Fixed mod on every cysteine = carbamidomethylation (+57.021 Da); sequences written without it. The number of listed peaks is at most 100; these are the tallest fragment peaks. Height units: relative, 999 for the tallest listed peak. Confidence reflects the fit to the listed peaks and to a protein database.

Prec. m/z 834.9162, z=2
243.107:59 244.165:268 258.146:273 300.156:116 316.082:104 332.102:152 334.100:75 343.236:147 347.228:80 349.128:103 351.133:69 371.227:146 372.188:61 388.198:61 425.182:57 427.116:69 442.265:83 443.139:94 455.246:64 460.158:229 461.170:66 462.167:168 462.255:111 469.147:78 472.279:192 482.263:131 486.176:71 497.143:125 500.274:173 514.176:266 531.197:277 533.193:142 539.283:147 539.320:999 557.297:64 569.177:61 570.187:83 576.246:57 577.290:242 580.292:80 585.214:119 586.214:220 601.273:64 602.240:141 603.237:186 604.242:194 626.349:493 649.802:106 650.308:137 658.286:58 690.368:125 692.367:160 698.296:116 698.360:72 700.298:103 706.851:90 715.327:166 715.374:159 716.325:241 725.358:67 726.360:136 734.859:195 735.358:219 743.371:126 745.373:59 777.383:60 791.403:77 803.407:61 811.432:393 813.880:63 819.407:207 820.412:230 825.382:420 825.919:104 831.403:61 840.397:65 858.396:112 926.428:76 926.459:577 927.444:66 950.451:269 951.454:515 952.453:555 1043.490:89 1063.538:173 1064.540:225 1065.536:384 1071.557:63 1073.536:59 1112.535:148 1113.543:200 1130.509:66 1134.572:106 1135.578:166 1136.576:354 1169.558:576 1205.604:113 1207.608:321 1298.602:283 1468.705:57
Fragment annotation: {"y2 +PK": 244.165, "y4 +PT": 442.265, "y5 +P": 539.320, "y6 +S": 626.349, "y8 +GQ": 811.432, "y9 +D": 926.459, "y10 +W": 1112.535, "y11 +G": 1169.558, "y12 +E": 1298.602, "y12^2+": 649.802, "y14 +GL": 1468.705, "y14^2+": 734.859, "y15^2+ +L": 791.403, "b3 +SLG": 258.146, "b4 +L": 371.227, "b5 +E": 500.274, "b6 +G": 557.297, "b7 +W": 743.371, "b8 +D": 858.396, "b10 +GQ": 1043.490, "b11 +S": 1130.509, "b5-H2O": 482.263, "b6-H2O": 539.283, "b7-H2O": 725.358, "b8-H2O": 840.397, "a4": 343.236, "a5": 472.279, "a7": 715.374, "precursor-H2O^2+": 825.919, "int GLE": 300.156, "y12^2+ iso1": 650.308, "y14^2+ iso1": 735.358, "y10 iso1": 1113.543}
Ranking:
1) SLGLEGWDGQSPPTPK, almost certain, 99%
Elemental formula: C74H113N19O25; Monoisotopic mass: 1667.8155 Da; Backbone bonds with an ion: 12 of 15; Measured neutral mass: 1667.818 Da; Stretches of unproven order: G9-Q10, P13-T14, P15-K16

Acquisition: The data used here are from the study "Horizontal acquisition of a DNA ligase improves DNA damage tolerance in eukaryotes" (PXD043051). The sample is from Adineta vaga. Sample conditions: material: whole animal soluble protein extract. Protease: trypsin. Acquired on timsTOF Pro.